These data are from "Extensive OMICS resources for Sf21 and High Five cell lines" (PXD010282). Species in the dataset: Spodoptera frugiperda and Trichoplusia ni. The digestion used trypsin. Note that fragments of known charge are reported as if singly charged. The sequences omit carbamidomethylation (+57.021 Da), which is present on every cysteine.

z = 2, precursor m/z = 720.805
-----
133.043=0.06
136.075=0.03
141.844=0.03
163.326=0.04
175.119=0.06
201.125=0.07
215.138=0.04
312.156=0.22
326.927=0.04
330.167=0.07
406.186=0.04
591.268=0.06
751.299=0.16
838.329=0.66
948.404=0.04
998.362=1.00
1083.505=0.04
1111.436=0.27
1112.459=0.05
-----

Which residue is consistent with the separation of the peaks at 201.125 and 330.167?
Delta = 129.042; match: glutamate (E) (residue mass 129.043).

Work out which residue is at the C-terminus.
Residue: arginine (R).

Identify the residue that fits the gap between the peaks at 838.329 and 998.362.
A residue mass of 160.031, that of cysteine (C) with carbamidomethylation, matches the observed gap of 160.033.

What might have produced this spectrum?
LSELCSCNAACR (confident, 99%)

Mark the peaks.
133.043 imm C(cam); 175.119 y1; 201.125 b2; 312.156 b3-H2O; 330.167 b3; 406.186 y3; 591.268 y5; 751.299 y6; 838.329 y7; 998.362 y8; 1111.436 y9

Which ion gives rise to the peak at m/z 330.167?
mz=330.167; ion=b3; description=the first 3 residues (LSE), charge 1+

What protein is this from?
P21-activated protein kinase-interacting protein 1-like (LOC113496909, A0A7E5VUU1, Trichoplusia ni), residues 278 to 289.